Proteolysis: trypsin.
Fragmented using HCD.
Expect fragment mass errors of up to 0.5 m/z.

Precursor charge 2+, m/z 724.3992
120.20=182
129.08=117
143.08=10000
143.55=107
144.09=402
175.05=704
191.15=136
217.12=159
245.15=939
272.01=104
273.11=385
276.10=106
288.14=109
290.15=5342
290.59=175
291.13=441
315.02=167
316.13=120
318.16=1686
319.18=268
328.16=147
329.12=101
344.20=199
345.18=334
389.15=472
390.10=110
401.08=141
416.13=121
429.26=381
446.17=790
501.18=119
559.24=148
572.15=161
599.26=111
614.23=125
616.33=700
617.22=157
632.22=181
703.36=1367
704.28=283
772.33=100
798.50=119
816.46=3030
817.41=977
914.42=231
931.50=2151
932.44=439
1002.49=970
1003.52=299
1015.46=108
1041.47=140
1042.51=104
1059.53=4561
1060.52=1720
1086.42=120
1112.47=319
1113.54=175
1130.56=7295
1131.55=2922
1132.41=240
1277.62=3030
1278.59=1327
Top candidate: [Carbamidomethyl]-IFAGADLSGITGIR
Estimated probability: 80%
Other contenders: none of these, 20%
Identified fragments: 143.08: a1; 175.05: y1; 288.14: y2; 290.15: a2; 318.16: b2; 345.18: y3; 389.15: b3; 390.10: b3+i; 616.33: y6; 617.22: y6+i; 703.36: y7; 704.28: y7+i; 816.46: y8; 817.41: y8+i; 914.42: y9-NH3; 931.50: y9; 932.44: y9+i; 1002.49: y10 or b10; 1059.53: y11; 1060.52: y11+i; 1112.47: y12-H2O; 1130.56: y12; 1131.55: y12+i; 1277.62: y13; 1278.59: y13+i